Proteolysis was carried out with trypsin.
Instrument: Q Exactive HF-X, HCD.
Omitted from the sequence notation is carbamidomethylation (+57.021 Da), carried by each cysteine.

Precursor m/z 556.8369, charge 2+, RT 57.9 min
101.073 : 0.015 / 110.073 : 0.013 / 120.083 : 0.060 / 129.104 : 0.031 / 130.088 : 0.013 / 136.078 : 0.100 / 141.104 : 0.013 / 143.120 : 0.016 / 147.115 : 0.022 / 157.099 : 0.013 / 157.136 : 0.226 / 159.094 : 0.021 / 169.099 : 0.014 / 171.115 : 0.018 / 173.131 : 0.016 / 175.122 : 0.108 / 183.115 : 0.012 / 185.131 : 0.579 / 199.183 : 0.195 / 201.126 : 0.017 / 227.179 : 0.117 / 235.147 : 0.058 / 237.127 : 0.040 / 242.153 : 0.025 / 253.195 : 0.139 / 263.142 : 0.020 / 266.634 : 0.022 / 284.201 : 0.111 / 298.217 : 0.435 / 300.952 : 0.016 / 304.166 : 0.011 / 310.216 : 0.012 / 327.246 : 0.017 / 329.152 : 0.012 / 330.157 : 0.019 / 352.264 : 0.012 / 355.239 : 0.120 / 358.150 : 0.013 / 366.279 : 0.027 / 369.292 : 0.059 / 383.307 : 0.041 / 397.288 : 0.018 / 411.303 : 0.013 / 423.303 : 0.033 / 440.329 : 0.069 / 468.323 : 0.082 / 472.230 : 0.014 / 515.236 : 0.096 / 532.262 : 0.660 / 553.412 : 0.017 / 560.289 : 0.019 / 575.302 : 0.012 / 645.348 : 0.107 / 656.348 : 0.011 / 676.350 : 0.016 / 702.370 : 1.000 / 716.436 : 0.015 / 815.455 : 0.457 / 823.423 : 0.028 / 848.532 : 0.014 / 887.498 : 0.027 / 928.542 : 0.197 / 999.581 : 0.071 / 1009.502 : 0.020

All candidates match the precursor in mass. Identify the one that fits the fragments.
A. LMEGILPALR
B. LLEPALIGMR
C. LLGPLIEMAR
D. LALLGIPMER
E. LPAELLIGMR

D, sequence LALLGIPMER.

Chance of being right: 99%
Fragment assignments: 175.12 = y1 | 304.17 = y2 | 532.26 = y4 | 645.35 = y5 | 702.37 = y6 | 815.46 = y7 | 928.54 = y8 | 999.58 = y9 | 185.13 = b2 | 298.22 = b3 | 411.30 = b4 | 468.32 = b5 | 515.24 = y4-NH3 | 157.14 = a2 | 383.31 = a4 | 440.33 = a5 | 143.12 = internal-LG-CO | 171.12 = internal-LG | 199.18 = internal-LL-CO | 227.18 = internal-LL | 284.20 = internal-LLG | 355.24 = internal-ALLG | 358.15 = internal-PME | 397.29 = internal-LLGI